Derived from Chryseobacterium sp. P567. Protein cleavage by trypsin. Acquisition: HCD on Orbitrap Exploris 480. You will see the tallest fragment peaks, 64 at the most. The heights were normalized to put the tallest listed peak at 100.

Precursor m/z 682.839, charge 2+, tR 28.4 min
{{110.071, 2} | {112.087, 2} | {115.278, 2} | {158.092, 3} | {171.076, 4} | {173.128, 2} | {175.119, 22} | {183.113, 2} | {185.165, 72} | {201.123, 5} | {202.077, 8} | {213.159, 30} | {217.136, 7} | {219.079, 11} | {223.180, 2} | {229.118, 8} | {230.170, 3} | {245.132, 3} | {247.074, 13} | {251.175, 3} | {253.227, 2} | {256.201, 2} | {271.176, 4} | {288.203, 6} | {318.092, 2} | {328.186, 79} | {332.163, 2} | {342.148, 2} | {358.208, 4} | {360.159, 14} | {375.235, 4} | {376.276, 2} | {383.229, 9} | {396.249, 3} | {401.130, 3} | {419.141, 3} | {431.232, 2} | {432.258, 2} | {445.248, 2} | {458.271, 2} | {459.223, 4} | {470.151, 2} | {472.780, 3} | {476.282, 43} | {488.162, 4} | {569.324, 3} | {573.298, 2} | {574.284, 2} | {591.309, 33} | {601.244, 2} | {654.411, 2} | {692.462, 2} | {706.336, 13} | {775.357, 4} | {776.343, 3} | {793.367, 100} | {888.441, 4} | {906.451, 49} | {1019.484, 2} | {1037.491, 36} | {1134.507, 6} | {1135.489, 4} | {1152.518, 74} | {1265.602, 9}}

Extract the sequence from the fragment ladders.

With a charge of 2+, the precursor at m/z 682.839 amounts to 1363.663 Da as a neutral molecule.

y series read C-terminus first; origin at water plus a proton (19.018):
y1 175.119: +156.101 = R
y2 288.203: +113.084 = L/I
y3 375.235: +87.032 = S
y4 476.282: +101.047 = T
y5 591.309: +115.027 = D
y6 706.336: +115.027 = D
y7 793.367: +87.031 = S
y8 906.451: +113.084 = L/I
y9 1037.491: +131.040 = M
y10 1152.518: +115.027 = D
y11 1265.602: +113.084 = L/I
Remainder from the last y ion to MH+: 99.07 = V

b ions read from the N-terminal end; the starting point is a proton (1.007):
b2 213.159: +212.152 = a mass that would fit L/I + V
b3 328.186: +115.027 = D
b4 459.223: +131.037 = M

VLDMISDDTSLR is the matched peptide, and its calculated mass is 1363.665 Da. These steps cannot tell L from I.

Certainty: 99%
Marked peaks: 793.367 is y7; 328.186 is b3; 1152.518 is y10; 185.165 is a2; 906.451 is y8; 476.282 is y4; 1037.491 is y9; 591.309 is y5; 213.159 is b2; 175.119 is y1; 360.159 is internal-LDM; 706.336 is y6; 247.074 is internal-DM; 219.079 is internal-DM-CO; 1265.602 is y11; 229.118 is internal-LD; 217.136 is internal-MI-CO; 288.203 is y2; 1134.507 is y10-H2O; 201.123 is internal-IS; 1135.489 is y10-NH3; 375.235 is y3; 358.208 is y3-NH3; 888.441 is y8-H2O; 459.223 is b4; 775.357 is y7-H2O; 271.176 is y2-NH3; 158.092 is y1-NH3; 245.132 is internal-MI; 776.343 is y7-NH3; 419.141 is internal-SDDT; 431.232 is a4; 1019.484 is y9-H2O; 173.128 is internal-IS-CO; 332.163 is internal-MIS; 318.092 is internal-SDD; 574.284 is y5-NH3; 573.298 is y5-H2O; 458.271 is y4-H2O; 183.113 is internal-IS-H2O; 112.087 is immonium R-NH3